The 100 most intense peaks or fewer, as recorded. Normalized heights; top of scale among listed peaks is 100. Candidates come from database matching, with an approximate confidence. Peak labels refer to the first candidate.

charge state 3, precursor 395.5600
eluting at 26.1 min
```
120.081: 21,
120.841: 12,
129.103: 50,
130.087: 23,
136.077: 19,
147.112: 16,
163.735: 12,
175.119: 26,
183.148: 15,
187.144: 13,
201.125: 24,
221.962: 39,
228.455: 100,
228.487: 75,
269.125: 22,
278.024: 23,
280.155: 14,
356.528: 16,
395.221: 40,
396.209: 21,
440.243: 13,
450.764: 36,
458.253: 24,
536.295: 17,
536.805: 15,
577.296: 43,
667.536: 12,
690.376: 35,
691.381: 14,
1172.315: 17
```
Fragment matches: y1 +R at 175.119, y3 +QH at 440.243, y4 +H at 577.296, y5 +L at 690.376, y7^2 +PL at 450.764, y9^2 +GN at 536.295, int(GNP) at 269.125, y5 M+1 at 691.381
Interpretation: IGNPLLHQHR
Estimated confidence: 99%
Close rivals: none in contention
Modified residues: none
Chemical formula: C52H85N19O13
Calculated mass: 1183.6574 Da
Share of listed intensity explained: 26%
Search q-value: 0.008
Neutral mass: 1183.658 Da

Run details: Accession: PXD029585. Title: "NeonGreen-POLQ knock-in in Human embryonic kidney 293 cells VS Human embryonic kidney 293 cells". Taxonomy: Homo sapiens. Experimental condition: strain: HEK-293T; material: nuclear extract; extract: mNeonGreen-Trap immunoprecipitation. Proteins were cut into peptides with trypsin. Instrument: Orbitrap Exploris 480 (fragmentation by HCD).